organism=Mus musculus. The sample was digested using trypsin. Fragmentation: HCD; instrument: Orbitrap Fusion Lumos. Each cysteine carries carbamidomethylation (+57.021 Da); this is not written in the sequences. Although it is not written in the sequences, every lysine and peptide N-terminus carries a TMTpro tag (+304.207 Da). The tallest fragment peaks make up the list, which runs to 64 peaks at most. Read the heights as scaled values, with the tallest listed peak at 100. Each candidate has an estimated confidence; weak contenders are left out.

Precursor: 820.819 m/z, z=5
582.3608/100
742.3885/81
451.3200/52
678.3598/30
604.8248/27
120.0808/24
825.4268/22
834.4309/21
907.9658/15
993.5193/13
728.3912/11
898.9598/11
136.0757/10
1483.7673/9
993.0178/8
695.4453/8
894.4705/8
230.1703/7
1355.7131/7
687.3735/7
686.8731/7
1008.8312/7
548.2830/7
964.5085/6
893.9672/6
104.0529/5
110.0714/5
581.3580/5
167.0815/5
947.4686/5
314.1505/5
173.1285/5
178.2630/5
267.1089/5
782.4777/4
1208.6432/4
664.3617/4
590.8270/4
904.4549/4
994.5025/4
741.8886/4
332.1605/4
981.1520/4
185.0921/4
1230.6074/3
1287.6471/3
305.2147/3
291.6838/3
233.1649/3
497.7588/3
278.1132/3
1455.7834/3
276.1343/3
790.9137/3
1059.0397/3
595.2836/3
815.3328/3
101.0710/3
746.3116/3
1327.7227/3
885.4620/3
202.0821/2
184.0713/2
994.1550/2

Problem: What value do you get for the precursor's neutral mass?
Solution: Evaluating 5 × (m/z − 1.00728) gives 4099.059 Da.

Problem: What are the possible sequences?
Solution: FRCPETLFQPSFIGMESAGIHETTYNSIMK
Probability correct: 99%

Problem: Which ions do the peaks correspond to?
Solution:
Imm-Q 101.07
Imm-M 104.05
Imm-H 110.07
Imm-F 120.08
Imm-Y 136.08
internal-PS-H2O 167.08
internal-NS-H2O 184.07
internal-PS 185.09
internal-NS 202.08
internal-HE 267.11
internal-FQ 276.13
internal-YN 278.11
y2²⁺ 291.68
tag ion 305.21
internal-PSF-H2O 314.15
internal-PSF 332.16
y1 451.32
b5²⁺ 497.76
b6²⁺ 548.28
y2 582.36
b7²⁺ 604.82
b8²⁺ 678.36
y3 695.45
b9²⁺ 742.39
y4 782.48
b10²⁺ 790.91
b11-H2O²⁺ 825.43
b11²⁺ 834.43
b12-H2O²⁺ 898.96
b12²⁺ 907.97
b13²⁺ 964.51
b14²⁺ 993.02
b14²⁺ M+1 993.52
b5 994.50
b7 1208.64
b19²⁺ 1230.61
a8 1327.72
b8 1355.71
a9 1455.78
b9 1483.77

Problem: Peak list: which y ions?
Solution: y1, y2, y3 and y4.